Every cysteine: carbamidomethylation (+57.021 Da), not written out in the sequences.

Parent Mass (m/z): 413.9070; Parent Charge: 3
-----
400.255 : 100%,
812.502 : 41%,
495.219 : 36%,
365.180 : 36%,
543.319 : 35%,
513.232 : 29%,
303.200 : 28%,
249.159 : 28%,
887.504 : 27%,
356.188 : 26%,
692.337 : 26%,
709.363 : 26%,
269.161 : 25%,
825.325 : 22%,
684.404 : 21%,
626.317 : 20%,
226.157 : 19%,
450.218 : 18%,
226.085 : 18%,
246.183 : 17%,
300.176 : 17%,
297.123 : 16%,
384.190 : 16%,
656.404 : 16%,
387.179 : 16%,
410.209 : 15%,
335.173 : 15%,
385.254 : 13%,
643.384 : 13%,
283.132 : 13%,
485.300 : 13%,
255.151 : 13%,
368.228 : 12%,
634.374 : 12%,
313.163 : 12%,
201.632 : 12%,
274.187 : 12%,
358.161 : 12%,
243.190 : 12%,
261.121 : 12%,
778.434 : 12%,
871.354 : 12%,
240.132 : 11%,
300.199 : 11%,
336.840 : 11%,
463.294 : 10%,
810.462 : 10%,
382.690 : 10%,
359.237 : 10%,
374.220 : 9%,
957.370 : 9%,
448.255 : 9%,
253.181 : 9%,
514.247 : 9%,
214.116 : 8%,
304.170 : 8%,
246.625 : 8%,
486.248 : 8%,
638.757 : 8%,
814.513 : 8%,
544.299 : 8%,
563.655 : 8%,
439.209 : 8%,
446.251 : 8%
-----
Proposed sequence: ENALKGNLPGVK
Confidence: 0.99
Formula: C54H94N16O17
Calculated monoisotopic mass: 1238.6983 Da
Explained intensity: 27%
Bonds covered: 6 of 11
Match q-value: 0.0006
Protein match: Small ribosomal subunit protein uS14m (MRP2, P10663)
Organism: Saccharomyces cerevisiae
Observed mass: 1238.699 Da
What each peak is:
-----
400.255 : 100% y4,
812.502 : 41% y8,
495.219 : 36% ?,
365.180 : 36% ?,
543.319 : 35% ?,
513.232 : 29% ?,
303.200 : 28% y3,
249.159 : 28% ?,
887.504 : 27% ?,
356.188 : 26% ?,
692.337 : 26% ?,
709.363 : 26% b7-H2O,
269.161 : 25% ?,
825.325 : 22% ?,
684.404 : 21% y7,
626.317 : 20% ?,
226.157 : 19% ?,
450.218 : 18% ?,
226.085 : 18% b2-H2O,
246.183 : 17% y2,
300.176 : 17% ?,
297.123 : 16% b3-H2O,
384.190 : 16% ?,
656.404 : 16% ?,
387.179 : 16% ?,
410.209 : 15% b4-H2O,
335.173 : 15% ?,
385.254 : 13% ?,
643.384 : 13% ?,
283.132 : 13% ?,
485.300 : 13% ?,
255.151 : 13% ?,
368.228 : 12% ?,
634.374 : 12% ?,
313.163 : 12% ?,
201.632 : 12% ?,
274.187 : 12% ?,
358.161 : 12% ?,
243.190 : 12% ?,
261.121 : 12% ?,
778.434 : 12% ?,
871.354 : 12% ?,
240.132 : 11% ?,
300.199 : 11% ?,
336.840 : 11% ?,
463.294 : 10% y9^2,
810.462 : 10% ?,
382.690 : 10% ?,
359.237 : 10% ?,
374.220 : 9% ?,
957.370 : 9% ?,
448.255 : 9% ?,
253.181 : 9% ?,
514.247 : 9% ?,
214.116 : 8% ?,
304.170 : 8% ?,
246.625 : 8% ?,
486.248 : 8% ?,
638.757 : 8% ?,
814.513 : 8% ?,
544.299 : 8% ?,
563.655 : 8% ?,
439.209 : 8% ?,
446.251 : 8% ?
-----

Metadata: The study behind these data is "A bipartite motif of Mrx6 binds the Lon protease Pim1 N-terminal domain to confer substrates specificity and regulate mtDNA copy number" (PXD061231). Taxonomy: Saccharomyces cerevisiae. Conditions of this sample: material: mitochondria. The proteins underwent trypsin digestion. Measurements were performed with impact II as the instrument. The software merged each recognised isotope cluster into one peak at charge 1.